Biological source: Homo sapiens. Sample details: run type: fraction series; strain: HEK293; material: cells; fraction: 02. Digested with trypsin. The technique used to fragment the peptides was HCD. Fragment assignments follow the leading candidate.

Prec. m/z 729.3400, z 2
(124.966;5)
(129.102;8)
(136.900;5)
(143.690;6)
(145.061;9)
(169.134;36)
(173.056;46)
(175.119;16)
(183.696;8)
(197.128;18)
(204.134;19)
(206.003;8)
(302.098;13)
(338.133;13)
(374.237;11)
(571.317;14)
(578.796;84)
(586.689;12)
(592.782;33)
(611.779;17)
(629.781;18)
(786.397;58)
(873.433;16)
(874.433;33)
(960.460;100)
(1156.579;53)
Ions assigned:
129.102  y1-18
145.061  a1
169.134  int(PV-28)
173.056  b1
197.128  int(PV)
204.134  y2
302.098  b2
374.237  y4
578.796  y12^2
786.397  y8
873.433  y9
960.460  y10
1156.579  y12
Best candidate: (+43.01)-EEPVSSGPEEAVGK, 0.99
Precursor mass error: -1.9 ppm; Cleavages seen: 7 of 13; Source protein: Nucleolar protein 56 (NOP56, O00567); Residues: 565-578; Protein's organism: Homo sapiens; Neutral mass: 1456.665 Da